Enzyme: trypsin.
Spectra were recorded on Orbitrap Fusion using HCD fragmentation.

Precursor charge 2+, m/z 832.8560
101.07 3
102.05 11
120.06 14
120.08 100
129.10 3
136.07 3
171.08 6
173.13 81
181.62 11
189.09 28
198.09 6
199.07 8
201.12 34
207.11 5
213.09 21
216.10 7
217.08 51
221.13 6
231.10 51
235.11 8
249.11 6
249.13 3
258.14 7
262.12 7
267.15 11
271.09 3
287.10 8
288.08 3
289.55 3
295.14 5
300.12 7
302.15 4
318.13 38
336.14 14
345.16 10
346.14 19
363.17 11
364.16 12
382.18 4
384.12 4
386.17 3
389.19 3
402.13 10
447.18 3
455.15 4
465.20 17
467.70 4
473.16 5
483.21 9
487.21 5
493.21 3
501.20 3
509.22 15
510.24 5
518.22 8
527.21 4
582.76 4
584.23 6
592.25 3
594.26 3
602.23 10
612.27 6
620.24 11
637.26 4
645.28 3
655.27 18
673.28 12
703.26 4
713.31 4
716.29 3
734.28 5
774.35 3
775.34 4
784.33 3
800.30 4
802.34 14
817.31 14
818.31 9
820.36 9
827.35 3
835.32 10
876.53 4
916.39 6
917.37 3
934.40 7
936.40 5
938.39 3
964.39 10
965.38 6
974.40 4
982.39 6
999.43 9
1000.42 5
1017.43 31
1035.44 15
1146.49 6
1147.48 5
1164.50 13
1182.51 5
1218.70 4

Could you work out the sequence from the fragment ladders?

The uncharged mass of the precursor at m/z 832.8560 (2+) is 1663.697 Da.

y ladder (C-terminus first), start = water + proton (19.018):
y1 120.06: +101.04 = T
y2 249.11: +129.05 = E
y3 336.14: +87.03 = S
y4 483.21: +147.07 = F
From the last y ion to the whole peptide (MH+): 1181.49 = a gap of unknown composition

Here is the b series, read from the N-terminus and starting from a proton (1.007):
b2 201.12: +200.11 = a gap, perhaps L/I + S, or T + V
b3 258.14: +57.02 = G
b(n) 487.21: +229.07 = a gap, perhaps D + N
b(n) 602.23: +115.02 = D
b(n) 673.28: +71.05 = A
b(n) 820.36: +147.08 = F
b(n) 934.40: +114.04 = N
b(n) 1035.44: +101.04 = T
b(n) 1182.51: +147.07 = F

From these steps alone: <gap 200.11>G<gap 229.07>DAFNTFFSET.

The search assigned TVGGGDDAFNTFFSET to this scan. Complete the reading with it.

200.11 = TV (calculated 200.116)
229.07 = GGD (calculated 229.070)
The whole peptide comes to 1663.700 Da, against 1663.697 measured.

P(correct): 0.99
Fragment matches: {"y1-H2O": 102.05, "y1": 120.06, "immonium F": 120.08, "a2": 173.13, "internal-SE-CO": 189.09, "internal-NT-H2O": 198.09, "internal-SE-H2O": 199.07, "b2": 201.12, "internal-FS-CO": 207.11, "internal-NT": 216.10, "internal-SE": 217.08, "y2-H2O": 231.10, "internal-FS": 235.11, "y2": 249.11, "b3": 258.14, "internal-FN": 262.12, "internal-FF-CO": 267.15, "internal-GGGD": 287.10, "internal-GDD": 288.08, "internal-FF": 295.14, "y3-H2O": 318.13, "y3": 336.14, "internal-FNT-H2O": 345.16, "internal-FNT": 363.17, "internal-FFS-H2O": 364.16, "internal-FFS": 382.18, "y4-H2O": 465.20, "y4": 483.21, "b6": 487.21, "internal-FNTF": 510.24, "b7-H2O": 584.23, "b7": 602.23, "y5-H2O": 612.27, "a8": 645.28, "b8-H2O": 655.27, "b8": 673.28, "y6-H2O": 713.31, "b9-H2O": 802.34, "b9": 820.36, "y7-H2O": 827.35, "b10-H2O": 916.39, "b10-NH3": 917.37, "b10": 934.40, "b11-H2O": 1017.43, "b11": 1035.44, "b12-H2O": 1164.50, "b12": 1182.51}